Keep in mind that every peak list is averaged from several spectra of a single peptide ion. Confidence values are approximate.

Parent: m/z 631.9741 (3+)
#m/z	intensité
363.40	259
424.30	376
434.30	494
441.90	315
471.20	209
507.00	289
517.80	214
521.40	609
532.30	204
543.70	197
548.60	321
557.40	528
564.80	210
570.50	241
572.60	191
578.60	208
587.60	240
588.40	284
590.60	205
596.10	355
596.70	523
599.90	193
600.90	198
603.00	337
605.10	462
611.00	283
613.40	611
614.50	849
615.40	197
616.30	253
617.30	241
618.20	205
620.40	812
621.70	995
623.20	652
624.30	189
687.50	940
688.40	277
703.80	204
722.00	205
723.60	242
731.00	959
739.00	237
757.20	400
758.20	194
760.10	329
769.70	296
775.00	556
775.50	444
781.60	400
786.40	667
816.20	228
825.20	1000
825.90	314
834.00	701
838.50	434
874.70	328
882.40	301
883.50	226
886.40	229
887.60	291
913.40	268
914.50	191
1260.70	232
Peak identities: 363.40 = y3, 434.30 = y4, 441.90 = y8^2+, 471.20 = b4, 507.00 = b9^2+, 521.40 = y5, 548.60 = b10-H2O^2+, 557.40 = b10^2+, 687.50 = b12^2+, 722.00 = b13-H2O^2+, 731.00 = b13^2+, 769.70 = y14^2+, 781.60 = y7, 834.00 = y15^2+, 874.70 = b16^2+, 882.40 = y8, 913.40 = b8, 914.50 = b8 13C, 1260.70 = b11
What it could be:
1. NIENPDTEVTFISADTK, probability 0.99
Chemical formula: C81H128N20O32
Intensity explained: 33%
Backbone bonds with an ion: 11 of 16
From protein: Pre-mRNA-splicing factor brr2 (brr2, Q9UT24)
Residues: 272-288
Organism: Schizosaccharomyces pombe
Order taken from the database: N1-I2, P5-E8, D15-T16

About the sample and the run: The sample was sourced from Schizosaccharomyces pombe. Fragmented using CID. Expect fragment mass errors of up to 0.5 m/z.